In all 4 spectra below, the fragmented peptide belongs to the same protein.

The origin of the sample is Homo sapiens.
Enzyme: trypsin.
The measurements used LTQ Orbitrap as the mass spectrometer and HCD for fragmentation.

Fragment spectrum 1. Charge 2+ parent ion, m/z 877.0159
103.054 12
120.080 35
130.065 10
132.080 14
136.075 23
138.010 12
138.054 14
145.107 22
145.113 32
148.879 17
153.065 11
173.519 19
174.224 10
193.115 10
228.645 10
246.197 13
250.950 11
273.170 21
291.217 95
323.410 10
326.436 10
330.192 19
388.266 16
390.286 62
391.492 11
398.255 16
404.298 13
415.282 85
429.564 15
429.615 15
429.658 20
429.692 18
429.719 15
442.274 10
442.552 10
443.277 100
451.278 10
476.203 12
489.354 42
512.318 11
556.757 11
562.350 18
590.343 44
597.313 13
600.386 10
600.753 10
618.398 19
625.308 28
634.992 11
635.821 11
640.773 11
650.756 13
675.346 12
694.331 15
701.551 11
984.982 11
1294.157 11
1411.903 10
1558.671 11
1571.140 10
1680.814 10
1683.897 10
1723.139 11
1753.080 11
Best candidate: [iTRAQ4plex]-QGIFPVSYVEVVK[iTRAQ4plex] (very high, 99%)
Fragment ions:
103.054 12 ?
120.080 35 F immonium
130.065 10 ?
132.080 14 ?
136.075 23 Y immonium
138.010 12 ?
138.054 14 ?
145.107 22 ?
145.113 32 ?
148.879 17 ?
153.065 11 ?
173.519 19 ?
174.224 10 ?
193.115 10 ?
228.645 10 ?
246.197 13 ?
250.950 11 ?
273.170 21 b1
291.217 95 y1
323.410 10 ?
326.436 10 ?
330.192 19 b2
388.266 16 ?
390.286 62 y2
391.492 11 ?
398.255 16 ?
404.298 13 ?
415.282 85 a3
429.564 15 ?
429.615 15 ?
429.658 20 ?
429.692 18 ?
429.719 15 ?
442.274 10 ?
442.552 10 ?
443.277 100 b3
451.278 10 ?
476.203 12 ?
489.354 42 y3
512.318 11 ?
556.757 11 ?
562.350 18 a4
590.343 44 b4
597.313 13 ?
600.386 10 y4-H2O
600.753 10 ?
618.398 19 y4
625.308 28 ?
634.992 11 ?
635.821 11 ?
640.773 11 ?
650.756 13 ?
675.346 12 ?
694.331 15 ?
701.551 11 ?
984.982 11 ?
1294.157 11 ?
1411.903 10 ?
1558.671 11 ?
1571.140 10 ?
1680.814 10 ?
1683.897 10 ?
1723.139 11 ?
1753.080 11 ?

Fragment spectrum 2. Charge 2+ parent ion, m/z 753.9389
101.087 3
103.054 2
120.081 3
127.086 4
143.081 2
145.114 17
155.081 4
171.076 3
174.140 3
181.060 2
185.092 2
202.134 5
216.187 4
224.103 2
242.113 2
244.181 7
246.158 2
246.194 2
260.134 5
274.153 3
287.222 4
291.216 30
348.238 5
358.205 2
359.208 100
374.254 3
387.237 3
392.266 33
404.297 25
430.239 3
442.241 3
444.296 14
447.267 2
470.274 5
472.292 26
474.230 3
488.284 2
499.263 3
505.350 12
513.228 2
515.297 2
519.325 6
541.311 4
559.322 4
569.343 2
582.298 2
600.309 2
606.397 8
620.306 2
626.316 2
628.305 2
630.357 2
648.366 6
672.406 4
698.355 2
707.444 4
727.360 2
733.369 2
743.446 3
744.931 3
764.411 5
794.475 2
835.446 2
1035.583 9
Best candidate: [iTRAQ4plex]-VDLPGSSTTLTK[iTRAQ4plex] (very high, 99%)
Fragment ions:
101.087 3 ?
103.054 2 ?
120.081 3 ?
127.086 4 internal-PG-CO
143.081 2 ?
145.114 17 ?
155.081 4 internal-PG
171.076 3 ?
174.140 3 ?
181.060 2 ?
185.092 2 ?
202.134 5 ?
216.187 4 a1
224.103 2 internal-PGS-H2O
242.113 2 internal-PGS
244.181 7 b1
246.158 2 ?
246.194 2 ?
260.134 5 ?
274.153 3 ?
287.222 4 ?
291.216 30 y1
348.238 5 ?
358.205 2 ?
359.208 100 b2
374.254 3 y2-H2O
387.237 3 ?
392.266 33 y2
404.297 25 ?
430.239 3 ?
442.241 3 ?
444.296 14 a3
447.267 2 ?
470.274 5 ?
472.292 26 b3
474.230 3 ?
488.284 2 ?
499.263 3 ?
505.350 12 y3
513.228 2 ?
515.297 2 ?
519.325 6 ?
541.311 4 ?
559.322 4 ?
569.343 2 b4
582.298 2 ?
600.309 2 ?
606.397 8 y4
620.306 2 ?
626.316 2 ?
628.305 2 ?
630.357 2 ?
648.366 6 ?
672.406 4 ?
698.355 2 ?
707.444 4 y5
727.360 2 ?
733.369 2 ?
743.446 3 ?
744.931 3 parent-H2O^2
764.411 5 ?
794.475 2 y6
835.446 2 ?
1035.583 9 y9

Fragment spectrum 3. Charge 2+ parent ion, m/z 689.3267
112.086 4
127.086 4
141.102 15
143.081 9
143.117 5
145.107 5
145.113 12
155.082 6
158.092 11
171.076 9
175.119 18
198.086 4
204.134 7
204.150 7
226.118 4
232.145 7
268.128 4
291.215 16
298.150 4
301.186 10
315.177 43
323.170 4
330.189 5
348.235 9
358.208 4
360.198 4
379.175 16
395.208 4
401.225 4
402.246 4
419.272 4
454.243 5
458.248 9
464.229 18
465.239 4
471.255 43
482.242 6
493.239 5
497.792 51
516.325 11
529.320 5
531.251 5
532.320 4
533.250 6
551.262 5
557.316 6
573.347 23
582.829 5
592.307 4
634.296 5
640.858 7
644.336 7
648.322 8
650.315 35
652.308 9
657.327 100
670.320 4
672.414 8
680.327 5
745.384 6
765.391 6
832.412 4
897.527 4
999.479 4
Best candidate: [iTRAQ4plex]-SYSSTLTDM[Oxidation]GR (very high, 99%)
Fragment ions:
112.086 4 R-NH3 immonium
127.086 4 ?
141.102 15 ?
143.081 9 ?
143.117 5 ?
145.107 5 ?
145.113 12 ?
155.082 6 ?
158.092 11 y1-NH3
171.076 9 ?
175.119 18 y1
198.086 4 ?
204.134 7 ?
204.150 7 a1
226.118 4 ?
232.145 7 b1
268.128 4 ?
291.215 16 ?
298.150 4 ?
301.186 10 ?
315.177 43 y3-CH4SO
323.170 4 ?
330.189 5 ?
348.235 9 ?
358.208 4 ?
360.198 4 ?
379.175 16 y3
395.208 4 b2
401.225 4 ?
402.246 4 ?
419.272 4 ?
454.243 5 a3
458.248 9 ?
464.229 18 b3-H2O
465.239 4 ?
471.255 43 ?
482.242 6 b3
493.239 5 ?
497.792 51 ?
516.325 11 ?
529.320 5 ?
531.251 5 y5-CH4SO
532.320 4 ?
533.250 6 ?
551.262 5 b4-H2O
557.316 6 ?
573.347 23 ?
582.829 5 ?
592.307 4 ?
634.296 5 ?
640.858 7 ?
644.336 7 y6-CH4SO
648.322 8 ?
650.315 35 ?
652.308 9 b5-H2O
657.327 100 parent-CH4SO^2
670.320 4 b5
672.414 8 ?
680.327 5 parent-H2O^2
745.384 6 y7-CH4SO
765.391 6 b6-H2O
832.412 4 ?
897.527 4 ?
999.479 4 b8

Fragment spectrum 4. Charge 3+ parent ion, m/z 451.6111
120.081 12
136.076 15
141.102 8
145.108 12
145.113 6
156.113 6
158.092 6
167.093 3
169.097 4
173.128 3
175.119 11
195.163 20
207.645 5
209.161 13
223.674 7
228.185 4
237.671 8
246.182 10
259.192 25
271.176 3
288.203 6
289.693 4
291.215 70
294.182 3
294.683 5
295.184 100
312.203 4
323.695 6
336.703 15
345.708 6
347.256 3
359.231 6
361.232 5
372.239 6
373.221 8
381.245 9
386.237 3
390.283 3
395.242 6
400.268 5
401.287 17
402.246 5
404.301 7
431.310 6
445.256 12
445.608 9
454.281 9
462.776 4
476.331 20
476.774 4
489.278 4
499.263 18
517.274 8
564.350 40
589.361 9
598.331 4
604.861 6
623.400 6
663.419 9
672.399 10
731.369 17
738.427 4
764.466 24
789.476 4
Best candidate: [iTRAQ4plex]-K[iTRAQ4plex]GDTVYILR (very high, 99%)
Fragment ions:
120.081 12 ?
136.076 15 Y immonium
141.102 8 ?
145.108 12 ?
145.113 6 ?
156.113 6 ?
158.092 6 y1-NH3
167.093 3 ?
169.097 4 ?
173.128 3 ?
175.119 11 y1
195.163 20 ?
207.645 5 ?
209.161 13 b1^2
223.674 7 ?
228.185 4 ?
237.671 8 b2^2
246.182 10 ?
259.192 25 ?
271.176 3 y2-NH3
288.203 6 y2
289.693 4 ?
291.215 70 ?
294.182 3 ?
294.683 5 ?
295.184 100 b3^2
312.203 4 ?
323.695 6 y5-NH3^2
336.703 15 b4-H2O^2
345.708 6 b4^2
347.256 3 ?
359.231 6 ?
361.232 5 ?
372.239 6 ?
373.221 8 ?
381.245 9 ?
386.237 3 b5-H2O^2
390.283 3 ?
395.242 6 b5^2
400.268 5 ?
401.287 17 y3
402.246 5 ?
404.301 7 ?
431.310 6 ?
445.256 12 ?
445.608 9 parent-H2O^3
454.281 9 ?
462.776 4 ?
476.331 20 ?
476.774 4 b6^2
489.278 4 ?
499.263 18 ?
517.274 8 ?
564.350 40 y4
589.361 9 b3
598.331 4 ?
604.861 6 ?
623.400 6 ?
663.419 9 y5
672.399 10 b4-H2O
731.369 17 ?
738.427 4 ?
764.466 24 y6
789.476 4 b5

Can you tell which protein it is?
Sorbin and SH3 domain-containing protein 2 (SORBS2, O94875).

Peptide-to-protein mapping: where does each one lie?
VDLPGSSTTLTK (282-293), SYSSTLTDMGR (841-851), KGDTVYILR (886-894), QGIFPVSYVEVVK (986-998).

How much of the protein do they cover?
4% coverage, from 45 of 1100 residues.